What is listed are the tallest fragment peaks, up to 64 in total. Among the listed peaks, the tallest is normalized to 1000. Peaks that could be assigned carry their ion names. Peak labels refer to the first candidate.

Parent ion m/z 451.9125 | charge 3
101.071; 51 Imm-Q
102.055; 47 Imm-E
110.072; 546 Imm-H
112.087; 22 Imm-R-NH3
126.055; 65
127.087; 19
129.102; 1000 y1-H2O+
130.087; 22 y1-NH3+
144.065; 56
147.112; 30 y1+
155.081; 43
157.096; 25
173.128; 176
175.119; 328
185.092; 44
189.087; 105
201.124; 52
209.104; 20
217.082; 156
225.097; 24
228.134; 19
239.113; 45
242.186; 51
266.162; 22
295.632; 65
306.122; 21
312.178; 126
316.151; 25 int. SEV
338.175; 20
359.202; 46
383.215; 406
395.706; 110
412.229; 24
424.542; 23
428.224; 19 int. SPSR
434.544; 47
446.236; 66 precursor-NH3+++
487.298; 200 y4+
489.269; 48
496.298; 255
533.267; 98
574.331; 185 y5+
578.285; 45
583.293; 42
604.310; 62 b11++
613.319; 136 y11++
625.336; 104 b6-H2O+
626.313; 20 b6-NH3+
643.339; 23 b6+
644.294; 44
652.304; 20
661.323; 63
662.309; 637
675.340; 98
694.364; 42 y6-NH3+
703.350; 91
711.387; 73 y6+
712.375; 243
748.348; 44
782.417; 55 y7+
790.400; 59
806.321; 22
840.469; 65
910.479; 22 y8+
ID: KSEVQAHSPSRK
Probability: 0.99
PTMs: none
Calculated mass: 1352.7161 Da
Mass error: -0.3 ppm
Explained intensity: 41%
From protein: Microtubule-associated protein 2 (Map2, P20357)
Protein positions: 1478-1489
Organism: Mus musculus
Precursor neutral mass: 1352.716 Da

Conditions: The sample was sourced from Mus musculus. Conditions of this sample: material: whole brain lysate immunoprecipitate; treatment: anti-Gαo IP, GDP; dose: 100 µM nucleotide; extract: gel plug in-gel tryptic digest. The proteins had been digested by trypsin. Acquisition instrument: Q Exactive Plus.